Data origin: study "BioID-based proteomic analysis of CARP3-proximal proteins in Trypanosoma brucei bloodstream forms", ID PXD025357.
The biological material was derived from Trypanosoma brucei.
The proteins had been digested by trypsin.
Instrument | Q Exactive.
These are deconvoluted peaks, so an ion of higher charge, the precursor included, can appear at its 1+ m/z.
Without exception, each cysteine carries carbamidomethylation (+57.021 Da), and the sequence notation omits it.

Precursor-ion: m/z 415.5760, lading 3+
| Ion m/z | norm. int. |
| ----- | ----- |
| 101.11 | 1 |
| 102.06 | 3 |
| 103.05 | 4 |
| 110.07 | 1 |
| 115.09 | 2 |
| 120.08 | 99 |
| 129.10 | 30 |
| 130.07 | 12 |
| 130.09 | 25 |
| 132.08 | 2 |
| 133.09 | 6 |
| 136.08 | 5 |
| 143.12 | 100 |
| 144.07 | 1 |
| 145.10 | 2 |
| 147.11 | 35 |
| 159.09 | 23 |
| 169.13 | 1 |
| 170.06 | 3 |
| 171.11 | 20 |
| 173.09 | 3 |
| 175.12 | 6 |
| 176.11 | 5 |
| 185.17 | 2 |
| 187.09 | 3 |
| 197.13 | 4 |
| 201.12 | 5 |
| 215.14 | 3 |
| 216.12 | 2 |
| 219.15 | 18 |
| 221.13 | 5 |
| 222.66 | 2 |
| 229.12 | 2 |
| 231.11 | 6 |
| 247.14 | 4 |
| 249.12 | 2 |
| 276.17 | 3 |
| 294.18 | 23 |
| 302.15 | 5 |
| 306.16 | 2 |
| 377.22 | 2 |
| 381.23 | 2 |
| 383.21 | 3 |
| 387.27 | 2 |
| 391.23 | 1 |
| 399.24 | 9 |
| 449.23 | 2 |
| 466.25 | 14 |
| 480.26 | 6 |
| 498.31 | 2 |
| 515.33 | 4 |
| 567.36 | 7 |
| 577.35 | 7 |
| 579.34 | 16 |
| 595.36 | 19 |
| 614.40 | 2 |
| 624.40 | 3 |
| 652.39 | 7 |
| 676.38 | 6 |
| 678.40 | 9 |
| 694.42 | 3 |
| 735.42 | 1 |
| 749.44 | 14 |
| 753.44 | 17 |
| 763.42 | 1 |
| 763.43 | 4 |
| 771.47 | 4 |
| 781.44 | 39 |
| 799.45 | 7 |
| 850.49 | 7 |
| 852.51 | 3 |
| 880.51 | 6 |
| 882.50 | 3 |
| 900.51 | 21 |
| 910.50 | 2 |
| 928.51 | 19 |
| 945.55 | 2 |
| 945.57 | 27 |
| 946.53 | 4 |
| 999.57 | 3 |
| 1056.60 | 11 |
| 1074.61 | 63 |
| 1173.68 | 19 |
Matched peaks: 147.11 is y1 +K, 294.18 is y2 +F, 480.26 is y3 +W, 676.38 is y5 +PV, 945.57 is y7 +LR, 1074.61 is y8 +E, 1173.68 is y9 +V, 171.11 is b2 +AV, 129.10 is y1-H2O, 130.09 is y1-NH3, 1056.60 is y8-H2O, 276.17 is b5-H2O^2, 143.12 is a2, 169.13 is internal PV-CO, 197.13 is internal PV, 201.12 is internal VE-CO, 229.12 is internal VE, 381.23 is internal ELR-H2O, 383.21 is internal PVW, 399.24 is internal ELR, 498.31 is internal VELR, 101.11 is Imm-K, 102.06 is Imm-E, 120.08 is Imm-F, 159.09 is Imm-W
Sequences that fit:
1) AVELRPVWFK, probability 99%
Error: -1.2 ppm
Share of listed intensity explained: 59%
Bonds covered: 7 of 9
Source protein: Uncharacterized protein (10C8.240, Q587H1)
Residues: 200-209
Observed mass: 1243.706 Da
Stretches of unproven order: L4-R5, P6-V7